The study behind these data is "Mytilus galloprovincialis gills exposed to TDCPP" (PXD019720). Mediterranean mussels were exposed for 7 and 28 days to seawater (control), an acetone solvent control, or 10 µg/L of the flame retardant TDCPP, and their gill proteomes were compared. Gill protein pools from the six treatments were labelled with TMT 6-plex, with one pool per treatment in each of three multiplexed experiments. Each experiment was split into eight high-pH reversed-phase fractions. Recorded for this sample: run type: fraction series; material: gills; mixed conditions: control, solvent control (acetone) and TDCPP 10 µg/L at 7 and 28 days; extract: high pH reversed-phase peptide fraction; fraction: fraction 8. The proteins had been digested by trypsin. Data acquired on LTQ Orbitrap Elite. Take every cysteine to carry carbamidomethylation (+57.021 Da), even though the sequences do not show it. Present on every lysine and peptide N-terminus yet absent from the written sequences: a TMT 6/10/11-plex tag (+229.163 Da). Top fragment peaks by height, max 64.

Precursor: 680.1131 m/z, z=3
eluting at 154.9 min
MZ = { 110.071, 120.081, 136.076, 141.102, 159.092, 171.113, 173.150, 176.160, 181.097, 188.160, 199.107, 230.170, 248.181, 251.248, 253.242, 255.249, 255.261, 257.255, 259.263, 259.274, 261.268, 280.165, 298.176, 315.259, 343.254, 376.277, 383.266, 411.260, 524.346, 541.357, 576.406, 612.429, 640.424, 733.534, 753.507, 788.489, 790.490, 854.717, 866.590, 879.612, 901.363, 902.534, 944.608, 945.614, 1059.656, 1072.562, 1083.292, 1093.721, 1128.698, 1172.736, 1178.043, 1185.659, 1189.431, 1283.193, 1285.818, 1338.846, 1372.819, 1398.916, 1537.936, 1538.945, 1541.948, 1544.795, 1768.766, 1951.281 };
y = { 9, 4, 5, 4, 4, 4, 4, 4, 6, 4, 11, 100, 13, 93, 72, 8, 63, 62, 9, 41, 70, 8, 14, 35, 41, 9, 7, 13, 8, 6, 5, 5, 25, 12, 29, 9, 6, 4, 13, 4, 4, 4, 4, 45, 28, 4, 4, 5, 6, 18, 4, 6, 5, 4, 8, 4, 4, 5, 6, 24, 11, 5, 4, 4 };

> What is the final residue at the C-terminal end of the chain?
Lysine (K).

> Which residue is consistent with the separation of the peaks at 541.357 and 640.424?
Difference 99.067, in line with valine (V) (residue mass 99.068).

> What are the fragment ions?
376.277 -> y(1) +K, 733.534 -> y(2) +K, 945.614 -> y(4) +PD, 1059.656 -> y(5) +N, 1172.736 -> y(6) +L, 1285.818 -> y(7) +L, 1398.916 -> y(8) +L, 343.254 -> b(1) +I, 541.357 -> b(3) +PT, 640.424 -> b(4) +V, 753.507 -> b(5) +L, 866.590 -> b(6) +L, 1093.721 -> b(8) +LN, 315.259 -> a(1), 612.429 -> a(4), 280.165 -> int. PTV-H2O, 298.176 -> int. PTV, 411.260 -> int. PTVL, 524.346 -> int. PTVLL, 230.170 -> tag ion

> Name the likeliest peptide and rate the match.
IPTVLLLNPDKK [secure]

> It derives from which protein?
PH domain-containing protein (MGAL_10B044939, A0A8B6BYC6), residues 193 to 204.

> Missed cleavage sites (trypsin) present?
Missed after K11; count 1.